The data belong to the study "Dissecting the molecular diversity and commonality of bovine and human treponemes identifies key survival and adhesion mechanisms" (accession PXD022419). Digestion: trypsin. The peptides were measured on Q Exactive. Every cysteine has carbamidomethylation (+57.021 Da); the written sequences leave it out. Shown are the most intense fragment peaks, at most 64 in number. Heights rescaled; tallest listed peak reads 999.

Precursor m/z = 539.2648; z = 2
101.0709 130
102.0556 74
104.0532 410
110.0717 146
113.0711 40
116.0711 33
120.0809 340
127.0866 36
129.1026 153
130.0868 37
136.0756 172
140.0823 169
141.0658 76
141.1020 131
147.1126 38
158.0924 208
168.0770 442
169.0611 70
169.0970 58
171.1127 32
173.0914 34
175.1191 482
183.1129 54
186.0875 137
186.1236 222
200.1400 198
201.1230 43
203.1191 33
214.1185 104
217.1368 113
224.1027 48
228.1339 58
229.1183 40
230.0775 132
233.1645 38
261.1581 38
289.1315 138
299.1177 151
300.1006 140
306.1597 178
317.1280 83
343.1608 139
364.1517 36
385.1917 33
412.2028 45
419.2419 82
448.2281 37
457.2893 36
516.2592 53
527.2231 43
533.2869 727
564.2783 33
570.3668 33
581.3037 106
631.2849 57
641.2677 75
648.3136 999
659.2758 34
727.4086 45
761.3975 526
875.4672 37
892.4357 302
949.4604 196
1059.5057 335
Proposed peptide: QGMIDNIMR
Estimated probability: 0.99
Formula: C43H76N14O14S2
Monoisotopic mass: 1076.5107 Da
Share of listed intensity explained: 68%
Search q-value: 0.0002
Source protein: HEAT repeat domain-containing protein (TPE_2203, S5ZPW6)
Protein positions: 191-199
Measured neutral mass: 1076.515 Da
Peak assignments: 101.0709 = a1, 104.0532 = immonium M, 158.0924 = a2, 168.0770 = b2-H2O, 169.0611 = b2-NH3, 175.1191 = y1, 186.0875 = b2, 200.1400 = int(NI-CO), 201.1230 = int(ID-CO), 228.1339 = int(NI), 229.1183 = int(ID), 230.0775 = int(DN), 289.1315 = a3, 299.1177 = b3-H2O, 300.1006 = b3-NH3, 306.1597 = y2, 317.1280 = b3, 343.1608 = int(IDN), 412.2028 = b4-H2O, 419.2419 = y3, 516.2592 = y4-NH3, 527.2231 = b5-H2O, 533.2869 = y4, 631.2849 = y5-NH3, 641.2677 = b6-H2O, 648.3136 = y5, 659.2758 = b6, 761.3975 = y6, 892.4357 = y7, 949.4604 = y8